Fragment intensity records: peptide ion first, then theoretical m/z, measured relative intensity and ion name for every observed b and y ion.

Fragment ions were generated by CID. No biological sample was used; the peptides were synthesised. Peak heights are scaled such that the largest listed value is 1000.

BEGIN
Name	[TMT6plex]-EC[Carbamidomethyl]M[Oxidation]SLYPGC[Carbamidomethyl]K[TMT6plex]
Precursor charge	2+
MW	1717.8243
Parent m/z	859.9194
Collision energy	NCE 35
MZ|Rel. Int.|Annotation
359.213|60|b(1)
376.276|40|y(1)
519.243|50|b(2)
536.306|40|y(2)
593.328|60|y(3)
666.279|20|b(3)
690.381|1000|y(4)
753.311|60|b(4)
853.444|40|y(5)
866.395|60|b(5)
966.528|170|y(6)
1029.458|430|b(6)
1053.560|80|y(7)
1183.532|10|b(8)
1200.595|10|y(8)
1343.563|30|b(9)
1360.626|30|y(9)
END

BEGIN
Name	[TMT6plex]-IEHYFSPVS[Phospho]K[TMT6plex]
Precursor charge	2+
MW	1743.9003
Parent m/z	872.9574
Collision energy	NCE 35
MZ|Rel. Int.|Annotation
343.254|200|b(1)
376.276|640|y(1)
460.247|30|b(5) 2+
472.297|410|b(2)
487.251|90|y(6) 2+
543.274|220|y(2)
552.290|10|b(7) 2+
568.783|40|y(7) 2+
601.824|20|b(8) 2+
609.356|270|b(3)
642.343|230|y(3)
685.323|920|b(9) 2+
701.834|410|y(9) 2+
739.395|160|y(4)
772.419|400|b(4)
826.427|1000|y(5)
919.488|360|b(5)
973.496|130|y(6)
1006.520|270|b(6)
1103.572|30|b(7)
1136.559|80|y(7)
1202.641|80|b(8)
1273.618|200|y(8)
1369.639|90|b(9)
1402.661|40|y(9)
END

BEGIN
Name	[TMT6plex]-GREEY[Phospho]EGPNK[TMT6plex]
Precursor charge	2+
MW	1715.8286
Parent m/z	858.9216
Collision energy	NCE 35
MZ|Rel. Int.|Annotation
287.192|40|b(1)
376.276|360|y(1)
387.221|20|y(5) 2+
443.293|200|b(2)
490.319|60|y(2)
537.229|30|b(6) 2+
565.740|40|b(7) 2+
572.335|300|b(3)
573.258|90|y(7) 2+
587.371|220|y(3)
614.266|110|b(8) 2+
637.779|20|y(8) 2+
644.393|1000|y(4)
671.287|70|b(9) 2+
701.378|460|b(4)
715.829|150|y(9) 2+
773.435|280|y(5)
944.408|130|b(5)
1016.465|330|y(6)
1073.450|670|b(6)
1130.472|160|b(7)
1145.508|40|y(7)
1227.524|30|b(8)
1274.550|20|y(8)
1341.567|140|b(9)
END

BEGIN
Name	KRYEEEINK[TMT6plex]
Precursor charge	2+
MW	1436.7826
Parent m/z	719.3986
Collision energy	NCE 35
MZ|Rel. Int.|Annotation
285.203|50|b(2)
376.276|480|y(1)
490.319|90|y(2)
531.764|20|b(8) 2+
577.309|340|b(4)
603.403|430|y(3)
655.351|20|y(8) 2+
706.352|250|b(5)
732.445|560|y(4)
835.394|240|b(6)
861.488|1000|y(5)
1062.521|290|b(8)
END

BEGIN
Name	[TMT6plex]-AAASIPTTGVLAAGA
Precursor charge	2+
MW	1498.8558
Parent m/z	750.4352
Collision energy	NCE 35
MZ|Rel. Int.|Annotation
402.235|41|y(5)
530.314|20|b(4)
558.325|20|y(7)
643.398|1000|b(5)
659.372|41|y(8)
841.498|82|b(7)
857.473|674|y(10)
942.546|41|b(8)
999.567|20|b(9)
1098.636|122|b(10)
1211.720|61|b(11)
END

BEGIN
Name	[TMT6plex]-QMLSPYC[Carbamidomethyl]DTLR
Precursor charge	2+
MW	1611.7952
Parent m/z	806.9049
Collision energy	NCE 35
MZ|Rel. Int.|Annotation
288.203|48|y(2)
358.229|500|b(1)
389.251|548|y(3)
462.716|24|y(7) 2+
489.269|643|b(2)
504.278|95|y(4)
602.353|738|b(3)
628.294|24|y(10) 2+
664.308|71|y(5)
689.385|1000|b(4)
786.438|95|b(5)
827.372|48|y(6)
924.424|810|y(7)
949.501|214|b(6)
1011.456|786|y(8)
1109.532|95|b(7)
1124.541|500|y(9)
1224.559|762|b(8)
1255.581|619|y(10)
1325.607|95|b(9)
1438.691|143|b(10)
END

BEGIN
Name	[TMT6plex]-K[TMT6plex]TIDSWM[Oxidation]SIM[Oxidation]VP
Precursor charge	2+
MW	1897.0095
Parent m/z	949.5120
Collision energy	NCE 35
MZ|Rel. Int.|Annotation
587.428|10|b(1)
668.870|30|b(7) 2+
712.386|50|b(8) 2+
768.928|110|b(9) 2+
801.560|40|b(3)
842.446|770|b(10) 2+
891.980|1000|b(11) 2+
895.405|90|y(7)
916.587|130|b(4)
1189.698|20|b(6)
1336.734|20|b(7)
1536.850|30|b(9)
END